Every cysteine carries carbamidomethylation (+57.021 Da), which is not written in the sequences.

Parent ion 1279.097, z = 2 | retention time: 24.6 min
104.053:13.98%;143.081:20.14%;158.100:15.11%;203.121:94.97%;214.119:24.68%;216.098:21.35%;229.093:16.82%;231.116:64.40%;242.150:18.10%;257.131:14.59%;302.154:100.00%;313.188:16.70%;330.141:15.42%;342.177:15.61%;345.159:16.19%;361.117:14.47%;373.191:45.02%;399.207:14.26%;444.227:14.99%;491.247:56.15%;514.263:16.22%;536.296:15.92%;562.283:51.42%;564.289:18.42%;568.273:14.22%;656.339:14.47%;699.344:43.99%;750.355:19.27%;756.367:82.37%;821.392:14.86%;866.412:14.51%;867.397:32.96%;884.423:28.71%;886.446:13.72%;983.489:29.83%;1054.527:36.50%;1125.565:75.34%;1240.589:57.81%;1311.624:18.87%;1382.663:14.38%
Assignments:
Imm-M	104.053
int. AA	143.081
a2	203.121
int. AAA	214.119
int. TN	216.098
int. NN	229.093
b2	231.116
int. VAA	242.150
b3	302.154
int. VAAA	313.188
int. TNN	330.141
int. NNL	342.177
int. CEA	361.117
b4	373.191
b5	444.227
y4	491.247
y5	562.283
y6	699.344
y7	756.367
y8-H2O	866.412
y8-NH3	867.397
y8	884.423
b9	886.446
y9	983.489
y10	1054.527
y11	1125.565
y12	1240.589
y13	1311.624
y14	1382.663
Putative peptide: MVAAATNNLCEAAN[Deamidated]AAVQGHASQEK
Posterior probability: 99%
Modified residues: deamidation on N14
Calculated mass: 2556.1697 Da
Cleavages seen: 16 of 24
Protein match: Talin-1 (TLN1, Q9Y490)
Location: 2399-2423
Neutral mass: 2556.179 Da

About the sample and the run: Sample from Homo sapiens. The peptides result from digestion with trypsin. Fragmentation = HCD.